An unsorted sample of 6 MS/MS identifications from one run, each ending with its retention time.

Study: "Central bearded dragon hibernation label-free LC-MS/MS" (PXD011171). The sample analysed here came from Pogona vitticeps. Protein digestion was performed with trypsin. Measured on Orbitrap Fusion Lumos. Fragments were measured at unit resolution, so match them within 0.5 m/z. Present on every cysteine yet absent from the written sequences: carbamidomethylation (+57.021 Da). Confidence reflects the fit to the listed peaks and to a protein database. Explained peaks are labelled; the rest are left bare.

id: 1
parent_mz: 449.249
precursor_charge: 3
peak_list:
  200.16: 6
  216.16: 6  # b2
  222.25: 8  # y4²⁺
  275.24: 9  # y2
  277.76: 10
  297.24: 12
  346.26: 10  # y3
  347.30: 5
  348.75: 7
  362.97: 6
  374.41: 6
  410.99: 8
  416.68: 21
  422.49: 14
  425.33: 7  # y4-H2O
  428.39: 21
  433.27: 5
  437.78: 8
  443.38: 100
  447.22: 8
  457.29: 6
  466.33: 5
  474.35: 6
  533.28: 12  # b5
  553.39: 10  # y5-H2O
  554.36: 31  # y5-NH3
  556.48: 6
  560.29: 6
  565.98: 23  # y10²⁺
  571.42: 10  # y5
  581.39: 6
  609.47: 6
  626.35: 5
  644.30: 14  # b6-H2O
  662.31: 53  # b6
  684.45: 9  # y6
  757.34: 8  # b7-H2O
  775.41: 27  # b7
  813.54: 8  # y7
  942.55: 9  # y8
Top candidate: SKSTEEIQPAKK
Match confidence: confident, 99%
RT: 27.3 min

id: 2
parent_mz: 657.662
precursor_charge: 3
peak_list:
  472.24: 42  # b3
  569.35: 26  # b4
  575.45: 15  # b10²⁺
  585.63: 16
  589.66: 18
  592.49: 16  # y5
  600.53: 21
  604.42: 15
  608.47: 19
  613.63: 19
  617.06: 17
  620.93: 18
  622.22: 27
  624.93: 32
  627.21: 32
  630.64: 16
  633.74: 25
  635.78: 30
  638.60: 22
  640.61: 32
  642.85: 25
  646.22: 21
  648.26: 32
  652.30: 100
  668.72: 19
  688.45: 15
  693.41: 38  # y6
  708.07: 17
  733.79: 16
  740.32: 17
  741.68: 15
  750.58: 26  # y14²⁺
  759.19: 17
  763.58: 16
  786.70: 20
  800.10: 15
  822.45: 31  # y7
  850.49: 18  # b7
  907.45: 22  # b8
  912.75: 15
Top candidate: RWEPPPSGNQETTTRSK
Match confidence: confident, 99%
RT: 34.4 min

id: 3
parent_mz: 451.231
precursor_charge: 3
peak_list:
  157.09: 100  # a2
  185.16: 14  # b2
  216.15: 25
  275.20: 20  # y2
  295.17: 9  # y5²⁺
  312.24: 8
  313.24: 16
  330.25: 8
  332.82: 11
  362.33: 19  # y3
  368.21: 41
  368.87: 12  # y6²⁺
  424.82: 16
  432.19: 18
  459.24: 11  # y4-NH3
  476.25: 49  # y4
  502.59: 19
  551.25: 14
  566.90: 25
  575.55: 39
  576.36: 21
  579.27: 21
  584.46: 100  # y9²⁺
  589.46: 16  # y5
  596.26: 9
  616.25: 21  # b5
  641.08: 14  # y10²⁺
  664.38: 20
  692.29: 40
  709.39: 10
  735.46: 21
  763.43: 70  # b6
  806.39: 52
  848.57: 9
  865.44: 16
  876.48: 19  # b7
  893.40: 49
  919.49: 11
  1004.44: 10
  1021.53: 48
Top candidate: AICRDFLNSKQ
Match confidence: confident, 99%
RT: 43.9 min

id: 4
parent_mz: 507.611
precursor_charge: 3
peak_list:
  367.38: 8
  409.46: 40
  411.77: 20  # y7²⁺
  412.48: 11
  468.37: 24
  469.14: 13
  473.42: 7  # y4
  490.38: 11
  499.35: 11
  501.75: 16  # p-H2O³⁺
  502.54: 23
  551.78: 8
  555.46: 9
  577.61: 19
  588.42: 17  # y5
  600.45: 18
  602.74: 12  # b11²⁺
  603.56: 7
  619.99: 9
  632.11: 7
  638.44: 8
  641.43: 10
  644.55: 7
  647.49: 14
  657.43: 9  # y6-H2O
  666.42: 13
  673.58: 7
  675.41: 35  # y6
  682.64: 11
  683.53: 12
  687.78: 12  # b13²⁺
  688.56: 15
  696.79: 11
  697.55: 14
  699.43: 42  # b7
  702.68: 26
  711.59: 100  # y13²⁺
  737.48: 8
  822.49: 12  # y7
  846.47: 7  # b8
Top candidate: VGTRGLDFSDRIGK
Match confidence: confident, 99%
RT: 46.0 min

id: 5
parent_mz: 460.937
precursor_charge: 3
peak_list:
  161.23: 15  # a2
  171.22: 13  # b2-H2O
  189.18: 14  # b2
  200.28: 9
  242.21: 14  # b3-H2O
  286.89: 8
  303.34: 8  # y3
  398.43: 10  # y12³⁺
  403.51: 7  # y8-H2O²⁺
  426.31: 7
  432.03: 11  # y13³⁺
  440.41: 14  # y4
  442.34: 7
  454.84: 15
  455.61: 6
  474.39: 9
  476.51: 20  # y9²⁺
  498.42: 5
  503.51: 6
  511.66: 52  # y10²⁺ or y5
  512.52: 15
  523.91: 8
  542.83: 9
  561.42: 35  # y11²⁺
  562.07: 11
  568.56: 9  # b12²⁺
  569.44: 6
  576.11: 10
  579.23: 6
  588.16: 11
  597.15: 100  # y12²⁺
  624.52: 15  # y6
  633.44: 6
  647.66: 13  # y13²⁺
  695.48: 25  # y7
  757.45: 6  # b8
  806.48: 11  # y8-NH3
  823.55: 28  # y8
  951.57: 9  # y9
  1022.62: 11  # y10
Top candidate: STAVAKQALAHGVK
Match confidence: confident, 99%
RT: 35.7 min

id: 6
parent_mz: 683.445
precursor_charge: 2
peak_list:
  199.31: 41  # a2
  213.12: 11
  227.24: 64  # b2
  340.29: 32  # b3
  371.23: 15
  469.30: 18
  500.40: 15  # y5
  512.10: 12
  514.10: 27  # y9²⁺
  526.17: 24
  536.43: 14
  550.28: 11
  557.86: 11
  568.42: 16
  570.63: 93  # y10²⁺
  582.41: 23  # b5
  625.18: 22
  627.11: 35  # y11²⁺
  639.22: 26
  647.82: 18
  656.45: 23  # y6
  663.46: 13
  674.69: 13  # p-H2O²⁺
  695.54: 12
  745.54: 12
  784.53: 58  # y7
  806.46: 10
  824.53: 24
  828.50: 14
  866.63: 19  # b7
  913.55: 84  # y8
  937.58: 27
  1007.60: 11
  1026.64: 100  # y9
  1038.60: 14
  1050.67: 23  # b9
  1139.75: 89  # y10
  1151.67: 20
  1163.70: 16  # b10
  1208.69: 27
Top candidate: LLLLEKRPSLLA
Match confidence: confident, 99%
RT: 56.7 min